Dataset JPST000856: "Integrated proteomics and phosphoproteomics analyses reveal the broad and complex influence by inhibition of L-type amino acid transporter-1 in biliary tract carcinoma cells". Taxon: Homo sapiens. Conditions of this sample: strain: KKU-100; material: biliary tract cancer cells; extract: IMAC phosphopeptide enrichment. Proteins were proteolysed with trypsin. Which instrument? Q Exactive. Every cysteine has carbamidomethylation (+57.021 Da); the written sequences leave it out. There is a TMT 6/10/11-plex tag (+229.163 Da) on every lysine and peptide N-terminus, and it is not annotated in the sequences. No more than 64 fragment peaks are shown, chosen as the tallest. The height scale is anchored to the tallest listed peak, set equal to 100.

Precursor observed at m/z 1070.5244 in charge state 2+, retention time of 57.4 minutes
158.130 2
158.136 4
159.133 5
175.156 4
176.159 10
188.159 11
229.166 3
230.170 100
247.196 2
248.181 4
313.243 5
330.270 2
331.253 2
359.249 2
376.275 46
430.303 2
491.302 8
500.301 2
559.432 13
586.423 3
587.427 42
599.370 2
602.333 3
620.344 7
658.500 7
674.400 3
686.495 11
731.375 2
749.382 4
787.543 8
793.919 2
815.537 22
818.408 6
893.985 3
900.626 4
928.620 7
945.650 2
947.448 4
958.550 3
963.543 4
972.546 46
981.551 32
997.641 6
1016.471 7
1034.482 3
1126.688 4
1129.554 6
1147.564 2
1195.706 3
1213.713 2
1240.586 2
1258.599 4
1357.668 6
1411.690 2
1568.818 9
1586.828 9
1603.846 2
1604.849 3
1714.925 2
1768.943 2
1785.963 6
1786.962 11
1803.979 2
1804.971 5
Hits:
1. KVELS(+79.97)ES(+79.97)EEDK | secure, 99%
Calculated monoisotopic mass: 2139.0358 Da | Explained intensity: 55% | Bonds covered: 8 of 10 | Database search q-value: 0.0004 | From protein: Serine/arginine repetitive matrix protein 1 (SRRM1, Q8IYB3) | Protein positions: 459-469 | Taxon: Homo sapiens | Stretches of unproven order: S5-S7
Interpreted peaks:
* 230.17 = tag ion
* 359.25 = y1-NH3+
* 376.28 = y1+
* 491.30 = y2+
* 559.43 = a1+
* 587.43 = b1+
* 602.33 = y3-H2O+
* 620.34 = y3+
* 658.50 = a2+
* 686.50 = b2+
* 731.38 = y4-H2O+
* 749.38 = y4+
* 787.54 = a3+
* 815.54 = b3+
* 818.41 = y5-H3PO4+
* 900.63 = a4+
* 928.62 = b4+
* 947.45 = y6-H3PO4+
* 997.64 = b5-H3PO4+
* 1126.69 = b6-H3PO4+